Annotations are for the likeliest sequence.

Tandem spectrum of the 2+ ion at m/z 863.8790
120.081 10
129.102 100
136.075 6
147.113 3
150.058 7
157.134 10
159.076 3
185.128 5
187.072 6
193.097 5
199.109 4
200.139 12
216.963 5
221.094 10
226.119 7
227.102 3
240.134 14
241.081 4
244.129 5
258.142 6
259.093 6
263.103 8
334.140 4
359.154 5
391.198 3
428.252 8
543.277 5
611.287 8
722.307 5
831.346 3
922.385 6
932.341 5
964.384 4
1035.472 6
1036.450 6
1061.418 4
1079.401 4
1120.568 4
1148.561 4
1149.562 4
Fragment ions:
120.081 → immonium F
150.058 → y1+
157.134 → a2+
185.128 → b2+
221.094 → y2+
334.140 → FDA internal
359.154 → KDD internal
391.198 → KFD internal
428.252 → b4+
543.277 → b5+
611.287 → y5+
Candidate peptides:
#1 LAKDDGEEEEKFDAM	90%
Mods: none; Chemical formula: C72H111N17O30S; Calculated monoisotopic mass: 1725.7403 Da; Mass error: +1.8 ppm; Share of listed intensity explained: 23%; Bond coverage: 6 of 14

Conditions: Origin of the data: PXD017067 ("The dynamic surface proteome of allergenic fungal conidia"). Live conidia washed in ammonium bicarbonate, shaved with trypsin for 5 min, filtered and dried; secreted proteins purified by C4 SPE and digested. Nano-RSLC C18 reversed-phase, Q Exactive Plus/HF, positive mode, Top10 DDA with HCD. Conditions of this sample: organism: Alternaria alternata; material: resting conidia. Enzyme used for proteolysis: trypsin.